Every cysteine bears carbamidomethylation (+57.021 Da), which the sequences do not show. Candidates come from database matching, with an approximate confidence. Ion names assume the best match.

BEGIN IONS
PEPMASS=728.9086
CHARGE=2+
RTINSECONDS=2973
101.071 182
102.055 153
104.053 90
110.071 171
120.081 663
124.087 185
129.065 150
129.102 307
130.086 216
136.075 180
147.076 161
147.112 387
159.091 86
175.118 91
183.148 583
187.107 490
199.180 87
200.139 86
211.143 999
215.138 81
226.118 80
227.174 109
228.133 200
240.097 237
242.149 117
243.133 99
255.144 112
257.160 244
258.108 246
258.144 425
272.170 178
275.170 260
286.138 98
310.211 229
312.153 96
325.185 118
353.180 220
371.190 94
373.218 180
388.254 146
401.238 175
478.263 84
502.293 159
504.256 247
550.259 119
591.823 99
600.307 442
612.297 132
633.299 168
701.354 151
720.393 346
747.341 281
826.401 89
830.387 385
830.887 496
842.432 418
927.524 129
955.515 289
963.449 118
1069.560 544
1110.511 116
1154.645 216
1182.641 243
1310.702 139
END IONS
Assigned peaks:
mz,ion
147.112,y1
275.170,y2
388.254,y3
502.293,y4
600.307,b5
842.432,b7
955.515,b8
478.263,b8++
1069.560,b9
1182.641,b10
591.823,b10++
1310.702,b11
129.102,y1-H2O
130.086,y1-NH3
257.160,y2-H2O
258.144,y2-NH3
927.524,a8
1154.645,a10
720.393,precursor-NH3++
101.071,imm(Q)
102.055,imm(E)
Peptide matches:
#1 RNTLDEILNLQK	high
Molecular formula: C62H109N19O21; Intensity explained: 38%; Backbone bonds with an ion: 6 of 11; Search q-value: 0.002; Source protein: Centrosomal protein of 164 kDa-like (LOC116293618, A0A6P8HMI9); Precursor neutral mass: 1455.803 Da; Residues the ladder does not order: R1-D5, E6-I7

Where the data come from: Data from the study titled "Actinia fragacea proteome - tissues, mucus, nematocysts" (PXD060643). Source species: Actinia fragacea. The sample: extract: SDT buffer protein extract, trypsin digest. The sample was digested using trypsin. Analysis was carried out on Q Exactive HF.